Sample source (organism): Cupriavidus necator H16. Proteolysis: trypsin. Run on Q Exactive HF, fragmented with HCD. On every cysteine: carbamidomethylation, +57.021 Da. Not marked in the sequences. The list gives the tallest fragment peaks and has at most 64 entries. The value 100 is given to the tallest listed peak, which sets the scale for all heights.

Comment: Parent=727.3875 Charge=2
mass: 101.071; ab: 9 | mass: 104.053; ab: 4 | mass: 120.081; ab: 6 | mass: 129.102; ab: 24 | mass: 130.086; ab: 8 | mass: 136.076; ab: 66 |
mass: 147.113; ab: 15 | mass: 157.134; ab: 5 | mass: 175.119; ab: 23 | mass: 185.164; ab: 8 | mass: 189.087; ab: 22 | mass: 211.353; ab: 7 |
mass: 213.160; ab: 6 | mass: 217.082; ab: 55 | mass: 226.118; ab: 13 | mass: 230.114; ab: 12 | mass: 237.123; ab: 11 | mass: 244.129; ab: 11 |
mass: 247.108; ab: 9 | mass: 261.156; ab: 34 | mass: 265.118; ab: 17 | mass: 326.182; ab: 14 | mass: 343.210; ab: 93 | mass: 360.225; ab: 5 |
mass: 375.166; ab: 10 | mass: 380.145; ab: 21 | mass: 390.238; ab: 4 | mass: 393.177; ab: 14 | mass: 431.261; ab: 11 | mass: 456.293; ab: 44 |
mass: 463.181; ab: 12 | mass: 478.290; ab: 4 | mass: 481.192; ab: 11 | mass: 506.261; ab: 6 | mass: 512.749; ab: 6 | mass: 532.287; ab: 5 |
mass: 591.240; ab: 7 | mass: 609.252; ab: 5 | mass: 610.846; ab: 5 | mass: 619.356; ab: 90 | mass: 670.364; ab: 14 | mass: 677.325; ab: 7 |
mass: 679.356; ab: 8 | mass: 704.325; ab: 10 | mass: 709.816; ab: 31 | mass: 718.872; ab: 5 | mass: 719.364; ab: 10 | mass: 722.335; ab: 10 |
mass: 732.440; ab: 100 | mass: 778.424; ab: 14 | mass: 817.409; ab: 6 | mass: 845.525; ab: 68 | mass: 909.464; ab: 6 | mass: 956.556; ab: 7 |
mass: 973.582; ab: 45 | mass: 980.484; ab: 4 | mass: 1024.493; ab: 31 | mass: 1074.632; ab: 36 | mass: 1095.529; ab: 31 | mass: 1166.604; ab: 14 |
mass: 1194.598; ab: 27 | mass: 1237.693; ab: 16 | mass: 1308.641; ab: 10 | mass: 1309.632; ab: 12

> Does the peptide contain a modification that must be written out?
No, nothing to report.

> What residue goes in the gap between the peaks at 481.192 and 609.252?
A difference of 128.060 is observed; it matches glutamine (Q), residue mass 128.059.

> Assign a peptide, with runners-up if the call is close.
SEYTQLLYIPAR
Est. probability: 99%

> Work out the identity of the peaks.
imm(Q) 101.071, imm(Y) 136.076, y1 175.119, a2 189.087, b2 217.082, int. TQ 230.114, int. YT-CO 237.123, int. YT-H2O 247.108, int. YT 265.118, y3-NH3 326.182, y3 343.210, int. YTQ-H2O 375.166, b3 380.145, int. LLY 390.238, int. YTQ 393.177, y4 456.293, b4-H2O 463.181, b4 481.192, int. YTQL 506.261, b5-H2O 591.240, b5 609.252, y5 619.356, b6-H2O 704.325, precursor-NH3^2 718.872, b6 722.335, y6 732.440, b7-H2O 817.409, y7 845.525, y8-NH3 956.556, y8 973.582, y9 1074.632, y10 1237.693
Likely interfering peptide: DRFLFVMDAVNK, 2+, precursor 727.88. Ions: y1 147.113, y2 261.156, y3 360.225, y4 431.261, b4 532.287, y6 677.325, b5 679.356, b6 778.424, b7 909.464, b8 1024.493, b9 1095.529, b10 1194.598, b11 1308.641